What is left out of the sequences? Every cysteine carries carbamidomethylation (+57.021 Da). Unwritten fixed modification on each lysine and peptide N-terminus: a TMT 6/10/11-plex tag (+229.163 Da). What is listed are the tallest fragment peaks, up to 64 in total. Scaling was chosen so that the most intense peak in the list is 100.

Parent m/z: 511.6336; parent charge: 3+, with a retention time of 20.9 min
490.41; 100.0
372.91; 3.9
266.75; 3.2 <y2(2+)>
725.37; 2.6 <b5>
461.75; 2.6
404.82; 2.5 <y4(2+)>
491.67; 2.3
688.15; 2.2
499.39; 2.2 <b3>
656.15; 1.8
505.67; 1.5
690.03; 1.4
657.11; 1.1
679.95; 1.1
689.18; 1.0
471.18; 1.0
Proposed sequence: AVVPEM[+15.9949]EKR
P(correct): 0.90
Modifications: oxidation on M6
Molecular formula: C61[13C]8H119N15[15N]2O19S
Theoretical neutral mass: 1531.8798 Da
Intensity explained: 8%
Measured neutral mass: 1531.879 Da

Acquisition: Material from Homo sapiens was analysed. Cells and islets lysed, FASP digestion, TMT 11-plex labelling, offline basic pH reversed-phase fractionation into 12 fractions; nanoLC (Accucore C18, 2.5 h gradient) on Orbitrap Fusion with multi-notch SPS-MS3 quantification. Protease used: trypsin. Spectra were recorded on Orbitrap Fusion using CID fragmentation. Low-resolution MS/MS; allow 0.5 m/z on fragment masses.